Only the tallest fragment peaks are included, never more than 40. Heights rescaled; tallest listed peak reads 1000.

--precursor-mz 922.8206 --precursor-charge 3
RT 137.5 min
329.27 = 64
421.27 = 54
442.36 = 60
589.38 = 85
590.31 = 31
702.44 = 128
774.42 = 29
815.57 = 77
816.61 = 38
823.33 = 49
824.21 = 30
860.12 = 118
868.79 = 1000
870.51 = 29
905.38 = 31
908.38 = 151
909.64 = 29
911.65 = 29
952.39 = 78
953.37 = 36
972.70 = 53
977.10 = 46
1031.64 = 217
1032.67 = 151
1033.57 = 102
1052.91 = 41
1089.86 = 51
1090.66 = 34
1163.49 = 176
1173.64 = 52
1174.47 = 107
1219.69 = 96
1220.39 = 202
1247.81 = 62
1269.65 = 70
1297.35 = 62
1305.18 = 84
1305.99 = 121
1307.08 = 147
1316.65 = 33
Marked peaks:
ion	m/z
y_3	421.27
y_6	823.33
y_7	952.39
y_14²⁺	868.79
y_19²⁺	1163.49
y_20²⁺	1219.69
b_1	329.27
b_2	442.36
b_3	589.38
b_4	702.44
b_5	815.57
b_7	1031.64
b_14²⁺	908.38
b_15²⁺	972.70
b_18²⁺	1173.64
b_3 13C	590.31
b_5 13C	816.61
y_6 13C	824.21
y_7 13C	953.37
b_7 13C	1032.67
Sequences that fit:
1. [+229.1629]-VIFLLTDGQVNNRDEC[+57.0215]IEFVR - almost certain, 99%
Modified residues: a TMT 6/10/11-plex tag on the N-terminus and carbamidomethylation on C16
Formula: C119[13C]4H197N32[15N]O37S
Calculated mass: 2765.4373 Da
Mass error: +1.0 ppm
Intensity explained: 65%
Bond coverage: 9 of 20
Protein: Vault protein inter-alpha-trypsin domain (PAPYR_5583, A0ABQ8ULP1)
Residues: 372-392
Species: Paratrimastix pyriformis
Neutral mass: 2765.440 Da
Order taken from the database: T6-D7, G8-D14, C16-E18, F19-R21

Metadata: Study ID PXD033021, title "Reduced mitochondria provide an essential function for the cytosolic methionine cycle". Taxonomy: Paratrimastix pyriformis. Sample details: material: cells; tmt channels: differential centrifugation subcellular fractions (LOPIT). Enzyme: trypsin. MS instrument: Orbitrap Fusion | fragmentation: CID. Low-resolution MS/MS; allow 0.5 m/z on fragment masses.